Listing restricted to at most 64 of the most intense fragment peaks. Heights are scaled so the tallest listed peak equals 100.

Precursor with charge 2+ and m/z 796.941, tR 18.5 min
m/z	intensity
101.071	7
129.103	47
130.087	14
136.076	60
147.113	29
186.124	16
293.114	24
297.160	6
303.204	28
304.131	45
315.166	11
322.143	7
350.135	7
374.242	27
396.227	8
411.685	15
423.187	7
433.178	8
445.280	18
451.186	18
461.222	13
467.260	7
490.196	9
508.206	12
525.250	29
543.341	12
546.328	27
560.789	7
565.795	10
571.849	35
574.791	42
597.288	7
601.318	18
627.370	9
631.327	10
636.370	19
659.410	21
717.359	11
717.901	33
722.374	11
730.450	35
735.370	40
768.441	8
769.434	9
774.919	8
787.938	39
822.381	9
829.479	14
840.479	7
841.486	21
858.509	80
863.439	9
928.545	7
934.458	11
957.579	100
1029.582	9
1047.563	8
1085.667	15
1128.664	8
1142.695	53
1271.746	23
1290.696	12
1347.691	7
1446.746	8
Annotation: 957.579 = y10, 858.509 = y9, 136.076 = Y immonium, 1142.695 = y12, 129.103 = y1-H2O, 304.131 = b3-H2O, 735.370 = b7, 787.938 = prec-H2O²⁺, 730.450 = y8, 571.849 = y12²⁺, 717.901 = y14²⁺, 147.113 = y1, 303.204 = y3, 546.328 = y6, 374.242 = y4, 293.114 = int(YE), 1271.746 = y13, 841.486 = y9-NH3, 659.410 = y7, 636.370 = y13²⁺, 445.280 = y5, 601.318 = b12-H2O²⁺, 451.186 = b4, 186.124 = int(GK), 1085.667 = y11, 130.087 = y1-NH3, 508.206 = b5, 543.341 = y11²⁺, 717.359 = b7-H2O, 934.458 = b9, 315.166 = int(EGK), 565.795 = b11-H2O²⁺, 627.370 = y13-H2O²⁺, 863.439 = b8, 490.196 = b5-H2O, 1446.746 = b15, 1047.563 = b10, 433.178 = b4-H2O, 423.187 = a4, 322.143 = b3, 1347.691 = b14, 350.135 = int(YEG), 101.071 = Q immonium, 297.160 = int(EGK-H2O)
Proposed peptide: GTYEGKVQALTAAGVK
Conf.: high
Modified residues: none
Calculated mass: 1591.8570 Da
Cleavages seen: 14 of 15
From protein: Succinate--CoA ligase [ADP-forming] subunit alpha (sucD, A0A8S0VX09)
Organism: Acididesulfobacillus acetoxydans
Order not fixed by the main ion series: G1-T2

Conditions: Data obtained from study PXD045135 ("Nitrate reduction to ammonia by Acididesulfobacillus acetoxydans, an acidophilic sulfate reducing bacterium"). The sample was obtained from Acididesulfobacillus acetoxydans. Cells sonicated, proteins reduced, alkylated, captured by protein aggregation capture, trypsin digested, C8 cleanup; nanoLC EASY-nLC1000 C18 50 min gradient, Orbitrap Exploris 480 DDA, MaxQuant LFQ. Conditions of this sample: strain: DSM 29876; material: cells; medium: anoxic basal medium with glycerol and yeast extract; time: mid-exponential phase; treatment: sulfate as electron acceptor (20 mM sulfate). Peptides were generated by digestion with trypsin. Setup: Orbitrap Exploris 480, HCD.